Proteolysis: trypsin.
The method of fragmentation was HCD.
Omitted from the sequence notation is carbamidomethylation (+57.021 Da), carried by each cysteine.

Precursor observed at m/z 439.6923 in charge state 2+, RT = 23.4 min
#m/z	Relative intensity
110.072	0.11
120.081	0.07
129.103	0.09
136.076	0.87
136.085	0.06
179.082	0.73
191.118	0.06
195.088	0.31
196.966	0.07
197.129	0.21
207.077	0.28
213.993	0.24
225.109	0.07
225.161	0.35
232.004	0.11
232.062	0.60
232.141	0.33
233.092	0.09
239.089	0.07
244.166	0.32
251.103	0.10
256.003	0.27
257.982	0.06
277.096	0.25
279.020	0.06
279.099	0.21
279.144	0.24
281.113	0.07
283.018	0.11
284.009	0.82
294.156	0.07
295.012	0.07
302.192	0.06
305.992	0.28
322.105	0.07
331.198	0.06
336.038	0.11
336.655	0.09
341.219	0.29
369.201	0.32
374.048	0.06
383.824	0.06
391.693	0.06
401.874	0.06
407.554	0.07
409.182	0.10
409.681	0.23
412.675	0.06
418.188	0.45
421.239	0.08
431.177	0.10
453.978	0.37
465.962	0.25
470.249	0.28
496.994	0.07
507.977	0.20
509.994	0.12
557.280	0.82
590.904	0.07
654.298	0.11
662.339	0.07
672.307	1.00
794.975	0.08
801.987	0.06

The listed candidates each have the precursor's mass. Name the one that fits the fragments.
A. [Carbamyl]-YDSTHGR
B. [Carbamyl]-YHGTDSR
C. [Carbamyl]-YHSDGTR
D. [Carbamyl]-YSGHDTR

A

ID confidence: firm
Peak identities:
672.31: y6+
136.08: imm Y
557.28: y5+
179.08: a1+
232.14: y2+
369.20: y3+
207.08: b1+
470.25: y4+
279.14: y5++
654.30: y6-H2O+
110.07: imm H
431.18: parent-NH3++
336.66: y6++
322.11: b2+